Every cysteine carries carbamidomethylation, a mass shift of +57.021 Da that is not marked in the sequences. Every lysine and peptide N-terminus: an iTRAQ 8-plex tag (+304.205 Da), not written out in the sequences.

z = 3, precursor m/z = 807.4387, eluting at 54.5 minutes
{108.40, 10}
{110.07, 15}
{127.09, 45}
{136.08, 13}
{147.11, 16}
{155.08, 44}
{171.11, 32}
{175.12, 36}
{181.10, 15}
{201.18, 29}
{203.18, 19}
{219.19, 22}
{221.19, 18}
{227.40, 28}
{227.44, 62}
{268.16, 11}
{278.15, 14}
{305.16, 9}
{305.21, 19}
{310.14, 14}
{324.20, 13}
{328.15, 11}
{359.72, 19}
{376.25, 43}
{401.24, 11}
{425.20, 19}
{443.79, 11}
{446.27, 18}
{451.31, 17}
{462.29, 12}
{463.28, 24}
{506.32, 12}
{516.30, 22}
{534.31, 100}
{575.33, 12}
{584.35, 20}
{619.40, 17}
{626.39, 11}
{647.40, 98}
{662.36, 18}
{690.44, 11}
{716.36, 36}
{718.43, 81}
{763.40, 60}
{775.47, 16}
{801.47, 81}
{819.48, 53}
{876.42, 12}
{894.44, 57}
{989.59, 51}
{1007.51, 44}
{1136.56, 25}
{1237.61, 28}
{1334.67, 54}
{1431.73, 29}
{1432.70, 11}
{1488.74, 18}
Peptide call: ASALATIGPPTELMTSEVTAR
P(correct): 99%
Modified residues: only the fixed ones | Elemental formula: C97[13C]7H178N27[15N]O35S | Theoretical neutral mass: 2419.2935 Da | Share of listed intensity explained: 73% | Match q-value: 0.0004 | Observed mass: 2419.294 Da | Residues whose order the peaks leave open: S16-E17, V18-A20
Peaks accounted for:
175.12 → y1
446.27 → y4
662.36 → y6
763.40 → y7
894.44 → y8
1007.51 → y9
1136.56 → y10
1237.61 → y11
1334.67 → y12
1431.73 → y13
716.36 → y13 2+
1488.74 → y14
376.25 → b1
463.28 → b2
534.31 → b3
647.40 → b4
718.43 → b5
819.48 → b6
989.59 → b8
876.42 → y8-H2O
516.30 → b3-H2O
801.47 → b6-H2O
506.32 → a3
127.09 → int(GP-CO)
155.08 → int(GP)
171.11 → int(IG)
268.16 → int(IGP)
310.14 → int(PTE-H2O)
328.15 → int(PTE)
425.20 → int(PPTE)
305.21 → whole tag

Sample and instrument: The specimen is from Capra hircus. Proteolysis: trypsin. Recorded on Q Exactive HF.